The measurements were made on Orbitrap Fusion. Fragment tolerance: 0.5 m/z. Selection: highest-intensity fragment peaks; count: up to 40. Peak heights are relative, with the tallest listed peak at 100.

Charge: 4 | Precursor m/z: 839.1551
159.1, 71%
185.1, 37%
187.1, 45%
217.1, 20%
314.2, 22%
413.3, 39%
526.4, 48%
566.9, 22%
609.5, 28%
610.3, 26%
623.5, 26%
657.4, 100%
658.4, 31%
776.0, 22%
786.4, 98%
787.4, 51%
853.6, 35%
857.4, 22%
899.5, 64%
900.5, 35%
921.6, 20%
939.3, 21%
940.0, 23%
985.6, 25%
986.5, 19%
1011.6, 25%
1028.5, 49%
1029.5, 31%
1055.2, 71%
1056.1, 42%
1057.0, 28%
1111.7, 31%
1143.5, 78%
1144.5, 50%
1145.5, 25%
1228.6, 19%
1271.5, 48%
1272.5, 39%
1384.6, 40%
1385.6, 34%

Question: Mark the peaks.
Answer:
- y5, 657.4
- y6, 786.4
- y9, 1143.5
- y17 2+, 1055.2
- a2, 159.1
- y7, 899.5
- y6 M+1, 787.4
- y9 M+1, 1144.5
- y8, 1028.5
- y4, 526.4
- y10, 1271.5
- b2, 187.1
- y11, 1384.6
- y10 M+1, 1272.5
- y3, 413.3
- y1, 185.1
- b15 2+, 853.6
- y7 M+1, 900.5
- y11 M+1, 1385.6
- y5 M+1, 658.4
- y8 M+1, 1029.5
- y18 2+, 1111.7
- b11 2+, 623.5
- y16 2+, 1011.6
- b17 2+, 985.6
- y2, 314.2
- b20 3+, 776.0
- b10 2+, 566.9
- b8-H2O, 857.4
- b16 2+, 921.6

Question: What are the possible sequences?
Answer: {"DAGDK[Label:13C(6)15N(2)]DK[Label:13C(6)15N(2)]EQELSEEDK[Label:13C(6)15N(2)]QLQDELEMLVER[Label:13C(6)15N(4)]": "99%"}

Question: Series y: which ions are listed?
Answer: y1, y2, y3, y4, y5, y6, y7, y8, y9, y10, y11, y16, y17 and y18.

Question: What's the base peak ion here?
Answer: The signal at m/z 657.4 corresponds to y5, namely the last 5 residues (MLVER), charge 1+.

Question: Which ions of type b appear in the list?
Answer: b2, b10, b11, b15, b16, b17 and b20.